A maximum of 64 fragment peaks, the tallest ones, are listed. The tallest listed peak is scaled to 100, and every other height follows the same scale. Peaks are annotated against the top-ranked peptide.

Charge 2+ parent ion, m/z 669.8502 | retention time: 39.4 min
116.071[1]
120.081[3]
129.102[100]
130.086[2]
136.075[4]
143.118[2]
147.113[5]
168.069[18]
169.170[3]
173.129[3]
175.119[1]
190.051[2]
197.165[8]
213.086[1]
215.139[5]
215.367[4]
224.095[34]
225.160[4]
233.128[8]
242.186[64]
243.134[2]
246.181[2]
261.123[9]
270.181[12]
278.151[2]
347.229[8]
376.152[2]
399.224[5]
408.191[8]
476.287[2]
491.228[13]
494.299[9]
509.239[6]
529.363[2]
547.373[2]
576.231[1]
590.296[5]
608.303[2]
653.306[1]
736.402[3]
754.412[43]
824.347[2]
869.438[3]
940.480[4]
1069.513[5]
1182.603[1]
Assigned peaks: 147.113 y1, 246.181 y2, 347.229 y3, 494.299 y4, 754.412 y6, 869.438 y7, 940.480 y8, 1069.513 y9, 1182.603 y10, 270.181 b2, 399.224 b3, 130.086 y1-NH3, 476.287 y4-H2O, 736.402 y6-H2O, 129.102 a1, 242.186 a2, 213.086 int(DP), 215.139 int(LE-CO), 233.128 int(PY-CO), 243.134 int(LE), 261.123 int(PY), 376.152 int(DPY), 408.191 int(PYF), 509.239 int(PYFT), 608.303 int(PYFTV), 120.081 imm(F), 136.075 imm(Y)
Proposed peptide: (+57.02)-VLEADPYFTVK
Reliability: 0.90
Modified residues: carbamidomethylation on the N-terminus; Theoretical neutral mass: 1337.6867 Da; Error: -0.7 ppm; Explained intensity: 75%; Organism: Mus musculus; Order not fixed by the main ion series: P6-Y7

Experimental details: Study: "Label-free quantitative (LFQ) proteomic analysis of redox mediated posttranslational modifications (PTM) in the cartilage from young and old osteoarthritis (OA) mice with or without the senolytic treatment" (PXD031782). Sample source (organism): Mus musculus. The sample: strain: C57BL/6; material: knee joint cartilage; health: osteoarthritis (anterior cruciate ligament transection). Digestion of the proteins employed trypsin. Instrument = Q Exactive HF.